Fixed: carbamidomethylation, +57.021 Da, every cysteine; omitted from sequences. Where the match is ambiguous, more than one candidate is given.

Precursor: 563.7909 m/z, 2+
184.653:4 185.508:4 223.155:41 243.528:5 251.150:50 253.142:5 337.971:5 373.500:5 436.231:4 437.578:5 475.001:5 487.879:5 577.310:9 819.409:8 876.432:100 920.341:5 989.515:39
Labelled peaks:
223.155: a2
251.150: b2
436.231: b4
577.310: y5
819.409: y7
876.432: y8
989.515: y9
Candidate peptides:
1. HLGQNPYAAR, confident
Modifications: none; Calculated mass: 1125.5679 Da; Bond coverage: 5 of 9; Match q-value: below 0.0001; Protein: AAA+ ATPase domain-containing protein (CTHT_0001250, G0RZ07); Organism: Chaetomium thermophilum

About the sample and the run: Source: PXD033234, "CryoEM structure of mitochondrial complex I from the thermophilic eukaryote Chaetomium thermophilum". Sample origin: Thermochaetoides thermophila. Mitochondrial complex I was purified from the thermophilic fungus Chaetomium thermophilum for a cryo-EM structure study. A single proteomic run checks the protein composition of the purified complex. The digest was prepared with trypsin. Data were collected with HCD fragmentation on Orbitrap Fusion Lumos.